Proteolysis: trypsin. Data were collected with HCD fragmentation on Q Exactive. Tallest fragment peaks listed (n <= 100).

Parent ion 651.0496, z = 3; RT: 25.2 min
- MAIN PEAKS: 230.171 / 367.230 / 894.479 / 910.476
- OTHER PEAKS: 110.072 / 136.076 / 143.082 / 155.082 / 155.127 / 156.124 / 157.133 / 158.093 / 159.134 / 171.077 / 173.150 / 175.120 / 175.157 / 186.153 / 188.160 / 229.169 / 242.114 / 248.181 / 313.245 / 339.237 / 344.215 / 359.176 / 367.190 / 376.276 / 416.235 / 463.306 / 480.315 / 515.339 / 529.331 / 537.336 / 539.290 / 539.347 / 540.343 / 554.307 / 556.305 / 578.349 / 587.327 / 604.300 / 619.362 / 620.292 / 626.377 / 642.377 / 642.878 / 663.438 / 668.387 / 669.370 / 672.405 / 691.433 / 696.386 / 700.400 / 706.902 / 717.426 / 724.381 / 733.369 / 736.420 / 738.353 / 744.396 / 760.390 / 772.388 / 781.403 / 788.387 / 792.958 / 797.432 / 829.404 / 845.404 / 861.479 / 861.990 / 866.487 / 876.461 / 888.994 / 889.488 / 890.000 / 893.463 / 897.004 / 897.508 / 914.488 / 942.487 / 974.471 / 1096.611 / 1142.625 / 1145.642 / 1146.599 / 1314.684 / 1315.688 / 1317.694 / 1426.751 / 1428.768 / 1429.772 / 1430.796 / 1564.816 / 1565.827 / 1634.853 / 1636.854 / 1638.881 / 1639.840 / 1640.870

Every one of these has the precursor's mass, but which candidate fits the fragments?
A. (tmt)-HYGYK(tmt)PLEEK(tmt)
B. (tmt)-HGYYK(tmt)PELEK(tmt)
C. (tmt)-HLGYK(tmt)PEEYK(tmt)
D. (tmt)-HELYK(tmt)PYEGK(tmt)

Answer: C
How many b and y ions match? 3 for A, 3 for B, 15 for C and 3 for D.

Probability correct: 99%
Explained peaks:
110.072: imm H
136.076: imm Y
230.171: tag ion
339.237: a1
367.230: b1
376.276: y1
480.315: b2
529.331: b5++
537.336: b3
539.347: y2
578.349: int(GYK(tmt))
626.377: y6++
642.377: b7++
642.878: b7++ 13C
668.387: y3
672.405: a4
691.433: int(LGYK(tmt))
700.400: b4
706.902: b8++
736.420: y8++
792.958: y9++
797.432: y4
876.461: y5-H2O
894.479: y5